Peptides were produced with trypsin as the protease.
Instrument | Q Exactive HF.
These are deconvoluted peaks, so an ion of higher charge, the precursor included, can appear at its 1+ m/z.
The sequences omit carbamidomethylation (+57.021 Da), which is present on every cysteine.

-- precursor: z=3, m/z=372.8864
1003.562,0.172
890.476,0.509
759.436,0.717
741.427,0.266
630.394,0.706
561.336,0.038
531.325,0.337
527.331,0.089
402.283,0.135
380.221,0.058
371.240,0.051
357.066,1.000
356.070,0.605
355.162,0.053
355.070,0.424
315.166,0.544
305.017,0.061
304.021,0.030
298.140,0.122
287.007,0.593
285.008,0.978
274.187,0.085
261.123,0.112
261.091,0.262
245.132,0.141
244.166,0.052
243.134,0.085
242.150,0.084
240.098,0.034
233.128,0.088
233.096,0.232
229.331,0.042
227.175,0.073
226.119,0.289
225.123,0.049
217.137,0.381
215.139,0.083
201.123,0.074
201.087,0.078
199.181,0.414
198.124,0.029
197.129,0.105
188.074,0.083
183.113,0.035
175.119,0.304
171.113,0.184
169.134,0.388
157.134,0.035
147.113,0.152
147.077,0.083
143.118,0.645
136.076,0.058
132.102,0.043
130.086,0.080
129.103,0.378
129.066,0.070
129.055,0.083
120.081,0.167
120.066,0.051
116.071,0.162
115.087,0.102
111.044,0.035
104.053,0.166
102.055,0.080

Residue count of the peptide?
Length: 9 residues.

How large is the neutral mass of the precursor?
The value is 1115.637 Da, the product of (m/z − 1.00728) and 3.

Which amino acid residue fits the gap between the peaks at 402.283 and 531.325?
The interval measures 129.042 and matches glutamate (E), residue mass 129.043.

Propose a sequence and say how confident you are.
ILMEVEKVR, 99%

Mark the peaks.
E immonium at 102.055, M immonium at 104.053, y(1) at 175.119, a(2) at 199.181, b(2) at 227.175, y(2) at 274.187, y(6)++ at 380.221, y(3) at 402.283, y(4) at 531.325, y(5) at 630.394, y(6)-H2O at 741.427, y(6) at 759.436, y(7) at 890.476, y(8) at 1003.562

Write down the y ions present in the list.
y1, y2, y3, y4, y5, y6, y7 and y8.

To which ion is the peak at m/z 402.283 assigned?
Identity of m/z 402.283: y(3) - the last 3 residues (KVR), charge 1+.

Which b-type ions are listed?
b2.